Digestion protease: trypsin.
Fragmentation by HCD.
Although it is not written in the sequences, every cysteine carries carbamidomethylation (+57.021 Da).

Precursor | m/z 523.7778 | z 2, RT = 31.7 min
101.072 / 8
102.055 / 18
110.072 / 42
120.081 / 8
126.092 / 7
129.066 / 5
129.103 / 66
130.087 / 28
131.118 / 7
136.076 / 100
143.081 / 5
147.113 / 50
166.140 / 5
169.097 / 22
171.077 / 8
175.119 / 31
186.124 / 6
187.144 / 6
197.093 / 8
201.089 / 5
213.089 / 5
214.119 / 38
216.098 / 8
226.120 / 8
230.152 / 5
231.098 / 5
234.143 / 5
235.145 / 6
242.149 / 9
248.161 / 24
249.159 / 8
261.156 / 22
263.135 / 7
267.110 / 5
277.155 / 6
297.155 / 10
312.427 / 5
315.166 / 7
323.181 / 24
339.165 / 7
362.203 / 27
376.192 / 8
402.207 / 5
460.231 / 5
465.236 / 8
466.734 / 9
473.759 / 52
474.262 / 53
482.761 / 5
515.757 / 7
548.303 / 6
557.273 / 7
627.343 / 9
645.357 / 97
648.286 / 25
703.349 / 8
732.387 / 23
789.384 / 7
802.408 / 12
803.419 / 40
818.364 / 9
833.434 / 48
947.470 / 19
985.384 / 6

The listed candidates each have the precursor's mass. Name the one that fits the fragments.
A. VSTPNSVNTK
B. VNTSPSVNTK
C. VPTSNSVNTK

Option B: VNTSPSVNTK. For the b and y ions, the match counts are 5 for A, 11 for B and 5 for C.

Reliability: 99%
Assignments:
- y1, 147.11
- y2, 248.16
- y3, 362.20
- y5, 548.30
- y6, 645.36
- y6^2, 323.18
- y7, 732.39
- y8, 833.43
- y9, 947.47
- b2, 214.12
- b3, 315.17
- y1-H2O, 129.10
- y1-NH3, 130.09
- y2-H2O, 230.15
- y6-H2O, 627.34
- y9-H2O^2, 465.24
- b2-NH3, 197.09
- b3-H2O, 297.16
- a2, 186.12